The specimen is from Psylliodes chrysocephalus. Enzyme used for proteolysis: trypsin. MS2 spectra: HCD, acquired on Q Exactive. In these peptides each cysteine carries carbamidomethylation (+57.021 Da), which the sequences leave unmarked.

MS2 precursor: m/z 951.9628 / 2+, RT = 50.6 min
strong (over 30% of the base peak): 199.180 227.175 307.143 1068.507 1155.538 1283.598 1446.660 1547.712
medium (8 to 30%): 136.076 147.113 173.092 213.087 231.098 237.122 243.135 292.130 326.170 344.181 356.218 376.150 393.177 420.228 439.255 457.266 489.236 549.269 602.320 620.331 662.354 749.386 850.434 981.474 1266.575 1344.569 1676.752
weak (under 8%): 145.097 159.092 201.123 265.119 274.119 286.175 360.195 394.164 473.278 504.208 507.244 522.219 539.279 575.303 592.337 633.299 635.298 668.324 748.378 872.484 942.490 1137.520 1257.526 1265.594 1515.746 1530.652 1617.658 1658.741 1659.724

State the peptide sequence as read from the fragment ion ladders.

Taking the precursor at m/z 951.9628 with its charge of 2+, we get a neutral mass of 1901.911 Da.

y series, read from the C-terminus, starting from water plus a proton (19.018):
y1 147.113: +128.095 = K
y2 307.143: +160.030 = C(+57.02)
y3 420.228: +113.085 = L/I
y4 549.269: +129.041 = E
y5 662.354: +113.085 = L/I
y6 749.386: +87.032 = S
y7 850.434: +101.048 = T
y8 981.474: +131.040 = M
y9 1068.507: +87.033 = S
y10 1155.538: +87.031 = S
y11 1283.598: +128.060 = Q
y12 1446.660: +163.062 = Y
y13 1547.712: +101.052 = T
y14 1676.752: +129.040 = E
Subtract the last y ion from the whole peptide (MH+): 226.17 = maybe L/I + L/I

b ladder (N-terminus first), start = proton (1.007):
b2 227.175: +226.168 = maybe L/I + L/I
b3 356.218: +129.043 = E
b4 457.266: +101.048 = T
b5 620.331: +163.065 = Y

Partial sequence: [226.168 Da]ETYQSSMTSLELCK. Mass does not tell L from I, so L stands for either.

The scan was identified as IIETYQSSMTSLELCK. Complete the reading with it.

II weighs 226.168, for the gap of 226.168.
Whole peptide: calculated 1901.911 Da, measured 1901.911.

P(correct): 0.99
Peak assignments: 136.076: Imm-Y; 147.113: y1; 199.180: a2; 201.123: internal SL; 213.087: internal ET-18; 227.175: b2; 231.098: internal ET; 237.122: internal TY-28; 243.135: internal IE; 265.119: internal TY; 292.130: internal YQ; 307.143: y2; 326.170: internal IET-18; 344.181: internal IET; 356.218: b3; 393.177: internal TYQ; 420.228: y3; 439.255: b4-18; 457.266: b4; 507.244: internal IETY; 522.219: internal ETYQ; 549.269: y4; 592.337: a5; 602.320: b5-18; 620.331: b5; 633.299: y11-18^2; 662.354: y5; 749.386: y6; 850.434: y7; 981.474: y8; 1068.507: y9; 1137.520: b10-17; 1155.538: y10; 1265.594: y11-18; 1266.575: y11-17; 1283.598: y11; 1446.660: y12; 1547.712: y13; 1658.741: y14-18; 1659.724: y14-17; 1676.752: y14